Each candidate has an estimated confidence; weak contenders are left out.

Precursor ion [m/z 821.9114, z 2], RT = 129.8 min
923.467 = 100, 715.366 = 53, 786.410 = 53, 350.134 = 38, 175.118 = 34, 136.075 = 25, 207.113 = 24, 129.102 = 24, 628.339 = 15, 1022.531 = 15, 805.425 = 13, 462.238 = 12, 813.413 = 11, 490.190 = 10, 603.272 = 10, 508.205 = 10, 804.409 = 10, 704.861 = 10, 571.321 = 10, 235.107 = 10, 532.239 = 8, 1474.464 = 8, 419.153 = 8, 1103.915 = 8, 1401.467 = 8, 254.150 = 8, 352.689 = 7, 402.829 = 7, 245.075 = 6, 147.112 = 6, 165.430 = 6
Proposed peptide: AYDASLVHASGPGLER
P(correct): 99%
Elemental formula: C71H111N21O24
Matched intensity: 76%
Order not fixed by the main ion series: A1-Y2, A4-S5, P12-E15
Identified fragments:
923.467 = 100 <y9>, 715.366 = 53 <y7>, 786.410 = 53 <y8>, 350.134 = 38 <b3>, 175.118 = 34 <y1>, 136.075 = 25 <imm Y>, 207.113 = 24 <a2>, 129.102 = 24 <?>, 628.339 = 15 <y6>, 1022.531 = 15 <y10>, 805.425 = 13 <?>, 462.238 = 12 <y9^2>, 813.413 = 11 <?>, 490.190 = 10 <b5-H2O>, 603.272 = 10 <b6-H2O>, 508.205 = 10 <b5>, 804.409 = 10 <?>, 704.861 = 10 <y14^2>, 571.321 = 10 <y5>, 235.107 = 10 <b2>, 532.239 = 8 <?>, 1474.464 = 8 <?>, 419.153 = 8 <?>, 1103.915 = 8 <?>, 1401.467 = 8 <?>, 254.150 = 8 <?>, 352.689 = 7 <?>, 402.829 = 7 <?>, 245.075 = 6 <?>, 147.112 = 6 <?>, 165.430 = 6 <?>

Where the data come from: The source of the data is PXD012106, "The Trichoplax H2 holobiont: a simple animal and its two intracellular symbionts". Species of origin: Trichoplax sp. H2. Experimental condition: material: whole animals. Protein cleavage by trypsin. Instrument used: Q Exactive. Fragmentation used: HCD.